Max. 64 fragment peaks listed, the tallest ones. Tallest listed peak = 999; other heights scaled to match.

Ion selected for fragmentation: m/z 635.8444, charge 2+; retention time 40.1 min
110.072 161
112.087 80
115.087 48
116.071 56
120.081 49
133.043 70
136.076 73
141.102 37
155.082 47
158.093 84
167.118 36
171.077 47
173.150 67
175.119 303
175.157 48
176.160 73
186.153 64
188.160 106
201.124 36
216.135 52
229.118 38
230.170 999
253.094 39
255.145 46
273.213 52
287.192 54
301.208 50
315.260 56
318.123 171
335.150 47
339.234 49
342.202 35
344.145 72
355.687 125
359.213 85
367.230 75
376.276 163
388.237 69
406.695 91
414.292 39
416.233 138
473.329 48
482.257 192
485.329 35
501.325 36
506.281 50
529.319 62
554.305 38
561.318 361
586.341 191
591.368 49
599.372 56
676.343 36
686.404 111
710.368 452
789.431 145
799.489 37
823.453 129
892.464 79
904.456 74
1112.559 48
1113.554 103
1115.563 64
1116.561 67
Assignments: intact tag at 230.170; b4 at 710.368; y4 at 561.318; y1 at 175.119; b2 at 482.257; y2-NH3 at 318.123; imm. H at 110.072; y6 at 789.431; b5 at 823.453; b4^2 at 355.687; y1-NH3 at 158.093; imm. R-NH3 at 112.087; b1 at 367.230; y7 at 904.456; int. DLD at 344.145; imm. C(cam) at 133.043; a1 at 339.234; y2 at 335.150; y5 at 676.343; int. LDL at 342.202
Putative peptide: (+229.16)-HDLDLIC(+57.02)R
Estimated confidence: very high, 99%
Explained intensity: 56%

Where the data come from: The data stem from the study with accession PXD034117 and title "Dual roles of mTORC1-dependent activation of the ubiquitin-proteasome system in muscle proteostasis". This one is from Mus musculus. Sample conditions: material: skeletal muscle. The protein sample was treated with trypsin for digestion. Data were collected on Q Exactive HF.